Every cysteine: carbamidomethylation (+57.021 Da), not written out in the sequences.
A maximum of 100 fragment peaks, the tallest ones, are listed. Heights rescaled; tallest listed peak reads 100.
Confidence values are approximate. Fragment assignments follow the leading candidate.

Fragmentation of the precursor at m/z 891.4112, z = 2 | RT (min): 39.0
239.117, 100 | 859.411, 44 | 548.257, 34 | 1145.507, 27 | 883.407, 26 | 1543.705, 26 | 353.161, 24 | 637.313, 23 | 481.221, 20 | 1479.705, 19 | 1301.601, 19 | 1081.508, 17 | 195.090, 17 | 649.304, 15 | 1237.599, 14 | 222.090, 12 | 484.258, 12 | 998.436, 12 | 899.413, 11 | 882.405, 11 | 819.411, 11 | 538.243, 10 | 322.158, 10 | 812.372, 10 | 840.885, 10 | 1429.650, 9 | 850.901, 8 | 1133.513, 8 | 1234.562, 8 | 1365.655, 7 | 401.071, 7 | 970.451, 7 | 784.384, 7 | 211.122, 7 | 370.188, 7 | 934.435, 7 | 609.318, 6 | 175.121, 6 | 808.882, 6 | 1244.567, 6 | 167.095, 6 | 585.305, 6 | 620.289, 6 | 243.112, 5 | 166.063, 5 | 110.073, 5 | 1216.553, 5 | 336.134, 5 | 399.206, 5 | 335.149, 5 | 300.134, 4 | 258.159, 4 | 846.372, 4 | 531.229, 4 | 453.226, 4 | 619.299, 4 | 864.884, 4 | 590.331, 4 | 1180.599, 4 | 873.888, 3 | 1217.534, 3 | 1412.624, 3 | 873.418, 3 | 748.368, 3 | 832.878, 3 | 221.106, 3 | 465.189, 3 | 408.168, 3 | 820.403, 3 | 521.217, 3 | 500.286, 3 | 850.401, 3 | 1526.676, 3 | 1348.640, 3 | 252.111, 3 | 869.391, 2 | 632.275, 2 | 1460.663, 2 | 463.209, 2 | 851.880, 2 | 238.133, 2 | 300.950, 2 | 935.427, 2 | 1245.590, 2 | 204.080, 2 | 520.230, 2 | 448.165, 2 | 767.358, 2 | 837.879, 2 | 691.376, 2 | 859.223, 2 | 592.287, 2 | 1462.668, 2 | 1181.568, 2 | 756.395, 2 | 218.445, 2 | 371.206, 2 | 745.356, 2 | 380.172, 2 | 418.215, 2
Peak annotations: {"175.121": "y1", "322.158": "y2", "548.257": "y4", "649.304": "y5", "812.372": "y6", "883.407": "y7", "998.436": "y8", "1145.507": "y9", "1244.567": "y10", "1301.601": "y11", "1429.650": "y12", "1543.705": "y13", "840.885": "y14 2+", "239.117": "b2", "353.161": "b3", "481.221": "b4", "538.243": "b5", "637.313": "b6", "784.384": "b7", "899.413": "b8", "970.451": "b9", "1133.513": "b10", "1234.562": "b11", "1460.663": "b13", "258.159": "y2-CH4SO", "484.258": "y4-CH4SO", "531.229": "y4-NH3", "585.305": "y5-CH4SO", "632.275": "y5-NH3", "748.368": "y6-CH4SO", "819.411": "y7-CH4SO", "934.435": "y8-CH4SO", "1081.508": "y9-CH4SO", "1237.599": "y11-CH4SO", "1365.655": "y12-CH4SO", "1412.624": "y12-NH3", "1479.705": "y13-CH4SO", "1526.676": "y13-NH3", "808.882": "y14-CH4SO 2+", "221.106": "b2-H2O", "335.149": "b3-H2O", "336.134": "b3-NH3", "463.209": "b4-H2O", "520.230": "b5-H2O", "521.217": "b5-NH3", "619.299": "b6-H2O", "620.289": "b6-NH3", "767.358": "b7-NH3", "1216.553": "b11-H2O", "1217.534": "b11-NH3", "211.122": "a2", "453.226": "a4", "609.318": "a6", "859.411": "p-CH4SO 2+", "882.405": "p-H2O 2+", "243.112": "int. NQ", "252.111": "int. HN", "300.134": "int. NQG", "380.172": "int. HNQ", "399.206": "int. NQGV", "110.073": "imm(H)"}
Proposed sequence: THNQGVFDAYTPEM(+15.99)R
Reliability: 99%
Close rivals: -
PTMs: oxidation on M14 | Elemental formula: C76H112N22O26S | Precursor error: +13.4 ppm | Intensity explained: 83% | Bonds covered: 13 of 14 | Precursor neutral mass: 1780.808 Da | Stretches of unproven order: P12-E13

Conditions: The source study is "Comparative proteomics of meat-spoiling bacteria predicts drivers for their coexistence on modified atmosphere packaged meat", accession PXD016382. Sample details: material: bacterial cells; medium: meat simulation medium; time: exponential growth phase. Enzyme used for proteolysis: trypsin. The instrument in this experiment was Q Exactive HF-X; ions were fragmented by HCD.